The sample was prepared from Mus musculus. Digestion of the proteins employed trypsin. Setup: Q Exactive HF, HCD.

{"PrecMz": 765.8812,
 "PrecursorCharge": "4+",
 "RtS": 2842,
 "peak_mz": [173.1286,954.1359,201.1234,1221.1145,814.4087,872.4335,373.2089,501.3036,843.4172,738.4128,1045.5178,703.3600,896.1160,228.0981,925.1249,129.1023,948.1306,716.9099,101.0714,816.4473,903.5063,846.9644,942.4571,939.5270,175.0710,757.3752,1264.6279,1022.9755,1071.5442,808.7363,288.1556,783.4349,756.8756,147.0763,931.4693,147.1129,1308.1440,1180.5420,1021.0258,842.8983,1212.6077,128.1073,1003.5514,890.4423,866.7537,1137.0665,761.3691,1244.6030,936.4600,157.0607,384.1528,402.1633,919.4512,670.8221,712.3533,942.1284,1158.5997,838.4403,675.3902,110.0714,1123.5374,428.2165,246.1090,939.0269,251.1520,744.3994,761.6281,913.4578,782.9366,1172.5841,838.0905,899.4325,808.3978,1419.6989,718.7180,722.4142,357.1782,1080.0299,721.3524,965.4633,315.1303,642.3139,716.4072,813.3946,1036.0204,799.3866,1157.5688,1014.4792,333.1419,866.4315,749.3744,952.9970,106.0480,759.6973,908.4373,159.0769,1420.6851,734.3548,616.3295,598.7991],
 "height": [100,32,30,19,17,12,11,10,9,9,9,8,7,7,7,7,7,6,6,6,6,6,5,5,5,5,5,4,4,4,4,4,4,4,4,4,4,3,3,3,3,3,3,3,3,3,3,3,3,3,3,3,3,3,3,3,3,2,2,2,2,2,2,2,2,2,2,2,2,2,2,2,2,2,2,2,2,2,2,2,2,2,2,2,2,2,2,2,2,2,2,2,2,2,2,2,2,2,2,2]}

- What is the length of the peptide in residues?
  29 residues.

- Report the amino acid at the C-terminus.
  K, lysine.

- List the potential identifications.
  TVSSASSPAMTHRNLTSSSLNDISDKPEK
Assignment confidence: 0.99

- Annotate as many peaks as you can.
  y1 (147.1129); y3 (373.2089); y4 (501.3036); y4^2+ (251.1520); y5 (616.3295); y6 (703.3600); y7 (816.4473); y8 (931.4693); y9 (1045.5178); y10 (1158.5997); y13 (1419.6989); y18^2+ (1021.0258); y19^2+ (1071.5442); y20^2+ (1137.0665); y21^2+ (1172.5841); y22^2+ (1221.1145); y22^3+ (814.4087); y23^2+ (1264.6279); y23^3+ (843.4172); y24^2+ (1308.1440); y24^3+ (872.4335); y25^3+ (896.1160); y26^3+ (925.1249); y27^3+ (954.1359); b2 (201.1234); b3 (288.1556); b18^2+ (908.4373); y1-H2O (129.1023); y8-H2O (913.4578); y22-NH3^2+ (1212.6077); b4-H2O (357.1782); b5-H2O (428.2165); b18-H2O^2+ (899.4325); a2 (173.1286); precursor-H2O^4+ (761.3691); precursor-NH3^4+ (761.6281); internal-SS-CO (147.0763); internal-SS-H2O (157.0607); internal-SA (159.0769); internal-SS (175.0710); internal-SSA-H2O (228.0981); internal-SSA (246.1090); internal-SSAS (333.1419); imm H (110.0714)

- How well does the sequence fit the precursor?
  Taking 765.8780 as the calculated m/z, the error equals +4.2 ppm.

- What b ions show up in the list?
  b2, b3 and b18.

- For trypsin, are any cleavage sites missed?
  The peptide has 1, after R13.